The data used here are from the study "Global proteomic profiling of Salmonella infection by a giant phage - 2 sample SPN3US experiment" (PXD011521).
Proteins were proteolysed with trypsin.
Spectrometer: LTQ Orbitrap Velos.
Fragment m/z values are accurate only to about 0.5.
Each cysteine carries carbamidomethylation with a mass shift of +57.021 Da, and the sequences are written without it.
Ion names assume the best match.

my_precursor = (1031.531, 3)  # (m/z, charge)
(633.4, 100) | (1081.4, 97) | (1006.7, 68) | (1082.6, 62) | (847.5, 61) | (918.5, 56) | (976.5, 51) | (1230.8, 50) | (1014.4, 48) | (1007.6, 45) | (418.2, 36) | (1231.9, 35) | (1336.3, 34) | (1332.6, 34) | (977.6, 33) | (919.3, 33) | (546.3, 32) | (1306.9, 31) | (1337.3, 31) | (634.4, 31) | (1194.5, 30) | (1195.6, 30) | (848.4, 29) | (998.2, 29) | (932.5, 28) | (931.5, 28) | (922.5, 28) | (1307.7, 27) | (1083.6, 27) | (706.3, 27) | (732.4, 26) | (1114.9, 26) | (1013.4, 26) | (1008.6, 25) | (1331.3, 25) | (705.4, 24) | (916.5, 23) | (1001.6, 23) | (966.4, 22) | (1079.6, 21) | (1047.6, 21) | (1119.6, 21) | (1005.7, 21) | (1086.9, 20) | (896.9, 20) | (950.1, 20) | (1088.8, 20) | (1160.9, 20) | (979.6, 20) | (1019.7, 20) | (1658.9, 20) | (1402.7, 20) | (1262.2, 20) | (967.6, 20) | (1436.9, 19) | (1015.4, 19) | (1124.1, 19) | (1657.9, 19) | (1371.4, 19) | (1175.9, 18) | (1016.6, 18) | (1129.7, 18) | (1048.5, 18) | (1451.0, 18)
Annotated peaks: 418.2 -> y4 | 546.3 -> y5 | 633.4 -> y6 | 732.4 -> y7 | 847.5 -> y8 | 918.5 -> y9 | 1081.4 -> y10 | 1194.5 -> y11 | 1306.9 -> y25++ | 1436.9 -> y27++ | 976.5 -> b10 | 950.1 -> b18++ | 1006.7 -> b19++ | 1124.1 -> b21++ | 1230.8 -> b23++ | 634.4 -> y6 M+1 | 848.4 -> y8 M+1 | 919.3 -> y9 M+1 | 977.6 -> b10 M+1
Top candidate: GYM[+15.9949]IGPNGAVNLQIIVNQLYADVSQGSVR
Assignment confidence: 90%
Formula: C135H218N38O43S; Explained intensity: 42%; Bonds covered: 11 of 28; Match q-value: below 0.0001